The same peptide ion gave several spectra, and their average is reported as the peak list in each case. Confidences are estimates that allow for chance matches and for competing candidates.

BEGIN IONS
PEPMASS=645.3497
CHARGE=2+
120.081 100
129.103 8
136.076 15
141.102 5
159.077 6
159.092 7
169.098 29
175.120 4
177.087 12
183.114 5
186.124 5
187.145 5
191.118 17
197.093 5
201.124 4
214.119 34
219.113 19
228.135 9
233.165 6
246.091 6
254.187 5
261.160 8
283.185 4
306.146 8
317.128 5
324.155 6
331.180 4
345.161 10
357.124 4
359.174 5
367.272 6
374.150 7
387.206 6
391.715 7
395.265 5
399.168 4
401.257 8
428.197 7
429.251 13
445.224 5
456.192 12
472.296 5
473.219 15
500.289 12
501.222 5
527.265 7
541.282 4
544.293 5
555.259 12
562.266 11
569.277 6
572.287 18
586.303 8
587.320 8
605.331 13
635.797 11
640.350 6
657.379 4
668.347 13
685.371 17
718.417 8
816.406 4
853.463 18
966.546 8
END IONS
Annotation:
m/z 177.087: y2
m/z 324.155: y3
m/z 605.331: y6
m/z 718.417: y7
m/z 214.119: b2
m/z 345.161: b3
m/z 473.219: b5
m/z 572.287: b6
m/z 685.371: b7
m/z 853.463: b9
m/z 966.546: b10
m/z 159.077: y2-18
m/z 306.146: y3-18
m/z 587.320: y6-18
m/z 197.093: b2-17
m/z 399.168: b4-17
m/z 456.192: b5-17
m/z 555.259: b6-17
m/z 668.347: b7-17
m/z 186.124: a2
m/z 445.224: a5
m/z 544.293: a6
m/z 657.379: a7
m/z 141.102: PA-28 internal
m/z 169.098: PA internal
m/z 191.118: FA-28 internal
m/z 219.113: FA internal
m/z 228.135: AGV internal
m/z 233.165: IF-28 internal
m/z 246.091: NM internal
m/z 261.160: IF internal
m/z 317.128: NMA internal
m/z 359.174: MAGV internal
m/z 374.150: NMAG internal
m/z 395.265: IPAI internal
m/z 429.251: PAIF internal
m/z 500.289: PAIFA internal
m/z 120.081: immonium F
Interpretation: VNMAGVIPAIFAS
Confidence: very strong, 98%
Alternatives: none found
Modified residues: none | Chemical formula: C59H96N14O16S | Theoretical neutral mass: 1288.6849 Da | Explained intensity: 75% | Bond coverage: 8 of 12 | Taxon: Escherichia coli | Order not shown by the fragments: V1-N2, A4-G5, P8-A9, A12-S13

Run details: Sample organism: Escherichia coli. Fragmentation was done with HCD.